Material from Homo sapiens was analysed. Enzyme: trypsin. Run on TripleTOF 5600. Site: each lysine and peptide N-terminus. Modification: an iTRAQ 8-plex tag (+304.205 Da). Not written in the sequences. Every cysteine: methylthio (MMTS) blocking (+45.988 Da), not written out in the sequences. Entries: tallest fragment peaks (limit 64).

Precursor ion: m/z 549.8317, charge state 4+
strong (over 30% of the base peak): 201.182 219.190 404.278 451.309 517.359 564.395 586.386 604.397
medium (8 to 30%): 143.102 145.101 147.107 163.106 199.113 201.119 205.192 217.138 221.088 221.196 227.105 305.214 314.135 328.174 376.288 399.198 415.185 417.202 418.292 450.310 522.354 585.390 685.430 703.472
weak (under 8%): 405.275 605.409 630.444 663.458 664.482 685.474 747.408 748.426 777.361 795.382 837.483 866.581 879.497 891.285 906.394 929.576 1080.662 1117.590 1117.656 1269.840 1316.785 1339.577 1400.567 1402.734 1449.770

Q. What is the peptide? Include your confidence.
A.
  VLSVPESTPFTAVLK (99%)

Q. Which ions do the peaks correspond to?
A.
mz,ion
404.278,b1
586.386,b3-H2O
451.309,y1
604.397,b3
564.395,y2
517.359,b2
376.288,a1
314.135,PES internal
703.472,b4
1117.656,b8
663.458,y3
929.576,b6

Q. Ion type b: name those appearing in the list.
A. b1, b2, b3, b4, b6 and b8.

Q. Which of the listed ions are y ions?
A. y1, y2 and y3.